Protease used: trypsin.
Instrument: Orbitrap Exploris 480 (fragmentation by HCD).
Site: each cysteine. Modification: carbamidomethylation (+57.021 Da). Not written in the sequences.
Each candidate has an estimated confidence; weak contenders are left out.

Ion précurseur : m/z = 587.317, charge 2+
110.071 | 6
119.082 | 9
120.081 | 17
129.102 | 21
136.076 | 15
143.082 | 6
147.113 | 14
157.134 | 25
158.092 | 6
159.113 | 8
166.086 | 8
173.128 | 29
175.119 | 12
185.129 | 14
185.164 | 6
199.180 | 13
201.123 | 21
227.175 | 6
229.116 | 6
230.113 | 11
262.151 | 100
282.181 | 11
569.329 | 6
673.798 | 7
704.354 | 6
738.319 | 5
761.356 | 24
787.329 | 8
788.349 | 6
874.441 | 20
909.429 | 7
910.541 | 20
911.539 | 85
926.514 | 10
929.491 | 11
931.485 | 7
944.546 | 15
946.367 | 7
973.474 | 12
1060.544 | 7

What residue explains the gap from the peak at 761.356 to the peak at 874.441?
Measured gap 113.085 versus residue mass 113.084: a match to leucine or isoleucine (L/I).

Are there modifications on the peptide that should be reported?
No, nothing to report.

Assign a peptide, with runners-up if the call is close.
1) LSVLSQDHFK, 99%

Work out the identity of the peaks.
y1 +K (147.113), y6 (761.356), y7 +L (874.441), y9 +SV (1060.544), b2 +LS (201.123), y1-18 (129.102), b3-18 (282.181), a2 (173.128), immonium H (110.071), immonium F (120.081)

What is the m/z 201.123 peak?
mz=201.123; ion=b2; description=the first 2 residues (LS), charge 1+

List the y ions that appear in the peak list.
y1, y6, y7 and y9.

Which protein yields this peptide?
Probable ATP-binding protein YbiT (BT_1242, Q8A8C5, Bacteroides thetaiotaomicron), residues 66 to 75; number of other genes with the same peptide: 7.